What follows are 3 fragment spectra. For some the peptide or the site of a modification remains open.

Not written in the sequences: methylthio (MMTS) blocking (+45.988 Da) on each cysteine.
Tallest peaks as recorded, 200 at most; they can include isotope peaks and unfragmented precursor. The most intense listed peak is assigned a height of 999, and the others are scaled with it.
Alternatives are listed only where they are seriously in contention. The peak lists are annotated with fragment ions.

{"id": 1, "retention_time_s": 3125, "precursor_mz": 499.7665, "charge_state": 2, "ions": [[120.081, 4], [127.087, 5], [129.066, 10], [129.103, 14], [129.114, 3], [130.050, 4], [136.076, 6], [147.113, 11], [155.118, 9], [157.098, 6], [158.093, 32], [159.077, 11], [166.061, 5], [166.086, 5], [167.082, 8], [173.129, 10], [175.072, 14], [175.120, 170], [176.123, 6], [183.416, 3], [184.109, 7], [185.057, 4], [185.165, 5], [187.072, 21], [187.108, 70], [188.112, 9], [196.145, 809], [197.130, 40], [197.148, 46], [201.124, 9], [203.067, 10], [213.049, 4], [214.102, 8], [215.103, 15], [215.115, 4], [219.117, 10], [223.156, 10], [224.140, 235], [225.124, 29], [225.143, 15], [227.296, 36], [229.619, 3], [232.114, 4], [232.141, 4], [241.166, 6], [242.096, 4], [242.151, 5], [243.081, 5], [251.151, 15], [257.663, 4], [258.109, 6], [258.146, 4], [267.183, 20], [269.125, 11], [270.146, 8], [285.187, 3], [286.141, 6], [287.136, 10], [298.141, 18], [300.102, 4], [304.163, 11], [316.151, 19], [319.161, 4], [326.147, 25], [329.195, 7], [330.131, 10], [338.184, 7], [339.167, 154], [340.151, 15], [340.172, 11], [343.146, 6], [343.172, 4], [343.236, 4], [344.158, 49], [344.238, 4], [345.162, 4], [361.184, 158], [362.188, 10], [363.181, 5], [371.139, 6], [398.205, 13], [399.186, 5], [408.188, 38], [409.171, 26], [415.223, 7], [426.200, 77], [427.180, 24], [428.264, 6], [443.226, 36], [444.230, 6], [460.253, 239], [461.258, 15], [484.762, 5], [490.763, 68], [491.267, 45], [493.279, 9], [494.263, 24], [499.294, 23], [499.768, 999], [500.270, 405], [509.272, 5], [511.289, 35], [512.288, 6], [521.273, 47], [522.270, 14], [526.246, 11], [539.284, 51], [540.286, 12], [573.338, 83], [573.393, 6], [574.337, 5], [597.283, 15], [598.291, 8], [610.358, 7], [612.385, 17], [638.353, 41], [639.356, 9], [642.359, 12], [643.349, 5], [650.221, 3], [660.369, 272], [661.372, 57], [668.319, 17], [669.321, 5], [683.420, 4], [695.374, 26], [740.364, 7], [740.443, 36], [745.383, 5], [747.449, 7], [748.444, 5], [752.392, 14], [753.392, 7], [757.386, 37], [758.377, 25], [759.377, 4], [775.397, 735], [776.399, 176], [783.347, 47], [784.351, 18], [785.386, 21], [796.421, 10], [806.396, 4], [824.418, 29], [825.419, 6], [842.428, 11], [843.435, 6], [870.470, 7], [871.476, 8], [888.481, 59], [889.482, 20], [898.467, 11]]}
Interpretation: no confident match
Precursor neutral mass: 997.518 Da

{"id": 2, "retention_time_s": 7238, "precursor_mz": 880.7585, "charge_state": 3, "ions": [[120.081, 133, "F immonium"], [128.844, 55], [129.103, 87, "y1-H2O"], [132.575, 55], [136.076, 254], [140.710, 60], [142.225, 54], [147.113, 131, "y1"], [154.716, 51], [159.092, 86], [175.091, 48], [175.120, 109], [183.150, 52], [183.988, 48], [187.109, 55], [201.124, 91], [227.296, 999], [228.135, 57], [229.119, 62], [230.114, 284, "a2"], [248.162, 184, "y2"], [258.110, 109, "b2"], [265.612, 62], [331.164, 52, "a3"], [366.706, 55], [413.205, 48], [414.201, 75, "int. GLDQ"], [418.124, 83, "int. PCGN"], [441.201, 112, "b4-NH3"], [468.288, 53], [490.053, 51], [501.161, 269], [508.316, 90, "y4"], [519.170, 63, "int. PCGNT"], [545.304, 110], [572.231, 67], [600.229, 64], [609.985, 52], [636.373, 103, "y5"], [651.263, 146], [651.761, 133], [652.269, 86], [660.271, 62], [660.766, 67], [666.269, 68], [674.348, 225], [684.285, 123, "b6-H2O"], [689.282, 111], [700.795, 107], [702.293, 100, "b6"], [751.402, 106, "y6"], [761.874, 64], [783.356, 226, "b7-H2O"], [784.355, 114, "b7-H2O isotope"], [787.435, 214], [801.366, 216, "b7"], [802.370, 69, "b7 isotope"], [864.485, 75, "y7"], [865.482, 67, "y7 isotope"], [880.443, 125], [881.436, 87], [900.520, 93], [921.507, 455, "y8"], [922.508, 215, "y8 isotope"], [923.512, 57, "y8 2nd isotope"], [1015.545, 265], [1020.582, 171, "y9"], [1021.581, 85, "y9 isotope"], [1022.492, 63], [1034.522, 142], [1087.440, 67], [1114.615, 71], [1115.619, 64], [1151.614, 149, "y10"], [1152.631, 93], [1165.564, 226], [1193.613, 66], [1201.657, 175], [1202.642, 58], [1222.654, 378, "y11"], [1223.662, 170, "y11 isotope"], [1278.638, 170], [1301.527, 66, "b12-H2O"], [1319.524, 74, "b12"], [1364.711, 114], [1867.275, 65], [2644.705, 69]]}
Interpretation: QETVEDVPCGNTVAMVGLDQFITK [high]
Modified residues: only the fixed ones
Error: +9.7 ppm
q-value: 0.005
Precursor neutral mass: 2639.254 Da
Residues the ladder does not order: Q1-E2, T3-D6, P8-T12, F21-I22

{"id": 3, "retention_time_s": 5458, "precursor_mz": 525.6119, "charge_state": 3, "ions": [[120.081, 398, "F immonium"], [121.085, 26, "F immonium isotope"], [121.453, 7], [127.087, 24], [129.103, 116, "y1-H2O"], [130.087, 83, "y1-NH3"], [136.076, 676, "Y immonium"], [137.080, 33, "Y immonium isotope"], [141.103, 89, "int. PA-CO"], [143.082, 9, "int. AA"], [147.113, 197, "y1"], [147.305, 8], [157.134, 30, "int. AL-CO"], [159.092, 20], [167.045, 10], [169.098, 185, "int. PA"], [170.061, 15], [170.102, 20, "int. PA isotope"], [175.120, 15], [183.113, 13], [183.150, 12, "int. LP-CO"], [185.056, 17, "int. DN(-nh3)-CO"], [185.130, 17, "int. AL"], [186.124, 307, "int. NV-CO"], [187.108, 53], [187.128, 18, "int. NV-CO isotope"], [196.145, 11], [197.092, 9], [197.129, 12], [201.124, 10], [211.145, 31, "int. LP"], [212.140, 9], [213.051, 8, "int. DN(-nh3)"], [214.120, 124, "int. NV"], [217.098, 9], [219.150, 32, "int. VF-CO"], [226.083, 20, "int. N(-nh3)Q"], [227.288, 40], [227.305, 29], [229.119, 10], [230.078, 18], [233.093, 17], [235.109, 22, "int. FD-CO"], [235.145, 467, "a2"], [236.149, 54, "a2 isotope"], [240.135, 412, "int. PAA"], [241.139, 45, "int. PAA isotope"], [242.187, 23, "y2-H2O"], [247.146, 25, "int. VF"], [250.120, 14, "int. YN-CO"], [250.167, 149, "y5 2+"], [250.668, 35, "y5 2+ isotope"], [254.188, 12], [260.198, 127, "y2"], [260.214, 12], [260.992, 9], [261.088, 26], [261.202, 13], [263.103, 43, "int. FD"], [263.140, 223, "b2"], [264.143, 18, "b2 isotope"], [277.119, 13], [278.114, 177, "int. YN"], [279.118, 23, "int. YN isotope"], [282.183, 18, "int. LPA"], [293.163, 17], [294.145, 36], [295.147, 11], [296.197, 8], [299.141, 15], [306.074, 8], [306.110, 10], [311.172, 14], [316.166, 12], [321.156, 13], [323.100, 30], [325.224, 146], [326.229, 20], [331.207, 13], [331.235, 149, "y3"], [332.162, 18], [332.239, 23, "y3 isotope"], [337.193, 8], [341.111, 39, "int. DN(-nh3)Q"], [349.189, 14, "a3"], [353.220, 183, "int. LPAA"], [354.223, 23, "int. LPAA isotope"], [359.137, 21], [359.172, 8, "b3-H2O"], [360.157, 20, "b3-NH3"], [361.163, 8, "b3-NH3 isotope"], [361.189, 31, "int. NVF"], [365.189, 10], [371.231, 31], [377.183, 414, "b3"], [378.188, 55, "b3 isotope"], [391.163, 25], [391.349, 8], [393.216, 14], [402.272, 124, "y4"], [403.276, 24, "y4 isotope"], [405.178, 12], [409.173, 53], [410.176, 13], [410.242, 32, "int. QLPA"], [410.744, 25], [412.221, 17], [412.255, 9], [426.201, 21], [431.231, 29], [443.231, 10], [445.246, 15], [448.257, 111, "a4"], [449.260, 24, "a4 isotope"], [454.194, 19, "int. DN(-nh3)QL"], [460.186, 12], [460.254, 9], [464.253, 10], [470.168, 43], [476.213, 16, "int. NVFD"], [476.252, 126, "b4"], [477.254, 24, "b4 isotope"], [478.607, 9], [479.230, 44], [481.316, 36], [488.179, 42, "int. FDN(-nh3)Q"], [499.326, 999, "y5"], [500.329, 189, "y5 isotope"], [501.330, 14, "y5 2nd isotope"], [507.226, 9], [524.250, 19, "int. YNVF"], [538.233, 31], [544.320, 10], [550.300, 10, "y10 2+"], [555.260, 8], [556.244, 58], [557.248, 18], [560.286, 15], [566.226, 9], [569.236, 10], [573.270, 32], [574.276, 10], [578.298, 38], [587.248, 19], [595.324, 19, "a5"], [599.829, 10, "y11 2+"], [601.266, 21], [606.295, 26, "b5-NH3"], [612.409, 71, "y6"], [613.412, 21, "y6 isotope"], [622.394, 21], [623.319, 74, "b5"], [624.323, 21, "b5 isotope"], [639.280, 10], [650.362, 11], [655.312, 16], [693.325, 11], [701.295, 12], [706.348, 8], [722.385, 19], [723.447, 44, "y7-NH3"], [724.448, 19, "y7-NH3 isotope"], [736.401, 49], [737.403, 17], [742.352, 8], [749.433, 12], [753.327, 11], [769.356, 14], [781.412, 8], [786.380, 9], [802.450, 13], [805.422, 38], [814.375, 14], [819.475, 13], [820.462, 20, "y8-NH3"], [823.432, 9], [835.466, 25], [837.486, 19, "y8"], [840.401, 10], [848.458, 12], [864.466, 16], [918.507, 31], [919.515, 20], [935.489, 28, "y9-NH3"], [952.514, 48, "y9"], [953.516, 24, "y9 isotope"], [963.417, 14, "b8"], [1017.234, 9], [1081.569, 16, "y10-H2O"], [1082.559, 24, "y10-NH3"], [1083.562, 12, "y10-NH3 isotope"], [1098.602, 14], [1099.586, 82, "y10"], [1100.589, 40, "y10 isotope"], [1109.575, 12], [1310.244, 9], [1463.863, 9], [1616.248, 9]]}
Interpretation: VYNVFDN(-nh3)QLPAALK [low]; VYNVFDNQ(-nh3)LPAALK [very low]
The doubt is over which residue is modified.
Precursor neutral mass: 1573.814 Da

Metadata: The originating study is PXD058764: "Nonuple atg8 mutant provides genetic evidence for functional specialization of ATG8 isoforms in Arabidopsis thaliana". The analysed material came from Arabidopsis thaliana. Experimental condition: strain: Col-0; material: seedlings, 7-day-old; extract: streptavidin pull-down of biotinylated proteins, on-bead trypsin digest. The digest was prepared with trypsin. Instrument = Orbitrap Exploris 480; fragmentation = HCD.